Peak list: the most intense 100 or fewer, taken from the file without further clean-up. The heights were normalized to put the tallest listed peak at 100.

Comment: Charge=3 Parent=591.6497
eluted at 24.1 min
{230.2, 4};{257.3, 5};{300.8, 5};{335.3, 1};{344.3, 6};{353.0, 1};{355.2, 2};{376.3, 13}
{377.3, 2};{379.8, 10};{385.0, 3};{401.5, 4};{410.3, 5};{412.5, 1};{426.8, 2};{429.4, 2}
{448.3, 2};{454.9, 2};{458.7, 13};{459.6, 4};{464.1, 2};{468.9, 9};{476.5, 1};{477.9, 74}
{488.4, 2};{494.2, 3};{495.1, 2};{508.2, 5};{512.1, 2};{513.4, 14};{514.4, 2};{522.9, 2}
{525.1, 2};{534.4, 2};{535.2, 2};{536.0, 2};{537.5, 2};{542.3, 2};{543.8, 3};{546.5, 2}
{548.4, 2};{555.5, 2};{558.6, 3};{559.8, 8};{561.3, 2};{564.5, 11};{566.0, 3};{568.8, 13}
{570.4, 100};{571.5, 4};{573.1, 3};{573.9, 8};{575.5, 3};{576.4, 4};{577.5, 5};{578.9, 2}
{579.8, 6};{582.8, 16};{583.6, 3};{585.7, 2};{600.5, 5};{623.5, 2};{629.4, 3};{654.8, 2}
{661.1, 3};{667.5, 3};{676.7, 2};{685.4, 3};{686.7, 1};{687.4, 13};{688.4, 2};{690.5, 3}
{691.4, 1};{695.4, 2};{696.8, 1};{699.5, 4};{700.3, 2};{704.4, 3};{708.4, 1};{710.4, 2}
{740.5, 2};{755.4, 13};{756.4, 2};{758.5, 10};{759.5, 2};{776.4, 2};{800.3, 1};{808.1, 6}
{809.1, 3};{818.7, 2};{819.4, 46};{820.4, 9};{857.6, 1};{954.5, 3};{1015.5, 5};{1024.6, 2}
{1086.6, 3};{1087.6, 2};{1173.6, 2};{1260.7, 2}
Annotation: 376.3 y1, 513.4 y2, 257.3 y2++, 600.5 y3, 300.8 y3++, 687.4 y4, 344.3 y4++, 758.5 y5, 379.8 y5++, 954.5 y7, 477.9 y7++, 576.4 b3, 704.4 b4, 819.4 b5, 458.7 b6++, 1015.5 b7, 1086.6 b8, 543.8 b8++, 699.5 b11++, 468.9 y7-H2O++, 377.3 y1 isotope, 514.4 y2 isotope, 688.4 y4 isotope, 759.5 y5 isotope, 820.4 b5 isotope, 1087.6 b8 isotope
Putative peptide: (tmt)-AM(ox)QQDPVASSHK(tmt)
Confidence: 0.99
Other possibilities: -
Modifications: a TMT 6/10/11-plex tag on the N-terminus, oxidation on M2 and a TMT 6/10/11-plex tag on K12
Molecular formula: C69[13C]8H127N19[15N]2O24S
Calculated monoisotopic mass: 1771.9293 Da
Precursor error: -1.1 ppm
Matched intensity: 45%
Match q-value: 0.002
Taxon: Mus musculus
Precursor neutral mass: 1771.927 Da
Order not fixed by the main ion series: A1-Q3

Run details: The sample derives from Mus musculus. The study tests whether alternative complement pathway factor B (Cfb) is needed for sub-RPE deposit formation in Efemp1 R345W knock-in mice, a model with features of age-related macular degeneration. Eye proteomes from aged mice of different genotypes were compared by TMT11 multiplexed quantitative proteomics. All runs are fractions of one pooled labelled sample. Digestion of the proteins employed trypsin. How were the spectra acquired? On Orbitrap Fusion Lumos, using CID. Fragment tolerance: 0.5 m/z.